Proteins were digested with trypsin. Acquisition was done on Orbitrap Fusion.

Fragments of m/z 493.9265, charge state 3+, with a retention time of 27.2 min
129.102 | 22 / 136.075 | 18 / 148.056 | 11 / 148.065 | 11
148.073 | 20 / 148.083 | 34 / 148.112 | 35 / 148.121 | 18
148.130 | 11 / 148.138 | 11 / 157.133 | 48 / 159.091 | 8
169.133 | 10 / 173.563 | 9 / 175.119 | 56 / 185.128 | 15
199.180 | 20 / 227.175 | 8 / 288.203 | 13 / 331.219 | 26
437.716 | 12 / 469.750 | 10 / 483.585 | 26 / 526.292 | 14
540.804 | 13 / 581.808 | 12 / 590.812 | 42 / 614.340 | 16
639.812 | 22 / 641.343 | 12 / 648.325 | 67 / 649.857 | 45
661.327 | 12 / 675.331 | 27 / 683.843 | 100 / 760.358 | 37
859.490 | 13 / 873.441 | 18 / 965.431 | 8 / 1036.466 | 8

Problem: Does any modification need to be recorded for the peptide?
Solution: None to report.

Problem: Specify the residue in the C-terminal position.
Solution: Arginine [R].

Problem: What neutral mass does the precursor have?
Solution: 1478.758 Da. Working: subtract the proton mass 1.00728 from the m/z, then multiply by 3.

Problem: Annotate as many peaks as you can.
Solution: y(11)^2 (683.843); y(10)^2 (648.325); y(1) (175.119); a(2) (157.133); y(9)^2 (590.812); y(11)-17^2 (675.331); y(2) (331.219); y(10)-17^2 (639.812); b(2) (185.128); y(8)^2 (526.292); y(9)-18^2 (581.808); y(7)^2 (469.750)

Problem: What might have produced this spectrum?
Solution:
1. IADELQHINDRR	99%

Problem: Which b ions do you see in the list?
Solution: b2.

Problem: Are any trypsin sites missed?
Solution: 1 missed: after R11.